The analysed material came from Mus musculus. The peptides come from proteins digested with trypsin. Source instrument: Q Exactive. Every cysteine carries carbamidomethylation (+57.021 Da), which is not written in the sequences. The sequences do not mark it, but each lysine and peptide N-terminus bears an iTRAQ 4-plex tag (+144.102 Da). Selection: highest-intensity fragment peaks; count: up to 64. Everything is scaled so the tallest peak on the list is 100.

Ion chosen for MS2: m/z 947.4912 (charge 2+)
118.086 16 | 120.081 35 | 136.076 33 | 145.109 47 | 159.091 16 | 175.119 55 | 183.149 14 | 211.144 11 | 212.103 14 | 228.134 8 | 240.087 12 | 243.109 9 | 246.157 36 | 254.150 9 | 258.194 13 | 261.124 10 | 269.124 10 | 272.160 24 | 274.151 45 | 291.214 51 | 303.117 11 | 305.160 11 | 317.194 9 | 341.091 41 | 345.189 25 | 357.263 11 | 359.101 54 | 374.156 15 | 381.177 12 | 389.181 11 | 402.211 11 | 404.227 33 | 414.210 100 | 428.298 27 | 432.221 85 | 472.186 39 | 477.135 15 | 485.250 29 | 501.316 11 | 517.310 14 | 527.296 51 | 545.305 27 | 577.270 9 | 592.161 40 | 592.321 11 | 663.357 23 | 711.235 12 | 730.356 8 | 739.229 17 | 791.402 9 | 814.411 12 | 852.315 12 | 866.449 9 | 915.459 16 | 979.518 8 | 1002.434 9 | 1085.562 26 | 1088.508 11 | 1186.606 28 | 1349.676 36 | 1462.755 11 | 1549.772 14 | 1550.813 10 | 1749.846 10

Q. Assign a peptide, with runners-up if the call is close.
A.
1. EASIYTGITLSEYFR (prob. 0.99)

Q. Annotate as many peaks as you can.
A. 120.081 F immonium | 136.076 Y immonium | 145.109 cleaved tag | 175.119 y_1 | 246.157 a_1 | 254.150 int. ASI-H2O | 272.160 int. ASI | 274.151 b_1 | 305.160 y_2-NH3 | 317.194 a_2 | 345.189 b_2 | 404.227 a_3 | 414.210 b_3-H2O | 432.221 b_3 | 485.250 y_3 | 517.310 a_4 | 527.296 b_4-H2O | 545.305 b_4 | 791.402 b_6-H2O | 814.411 y_6 | 866.449 b_7 | 915.459 y_7 | 979.518 b_8 | 1085.562 y_9 | 1186.606 y_10 | 1349.676 y_11 | 1462.755 y_12 | 1549.772 y_13

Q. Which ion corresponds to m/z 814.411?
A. Ion y_6 is the peak at m/z 814.411: the last 6 residues (LSEYFR), charge 1+.

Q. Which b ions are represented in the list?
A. b1, b2, b3, b4, b7 and b8.

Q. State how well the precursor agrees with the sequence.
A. That is an error of +1.9 ppm, since the calculated m/z is 947.4894.

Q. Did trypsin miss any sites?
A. None present.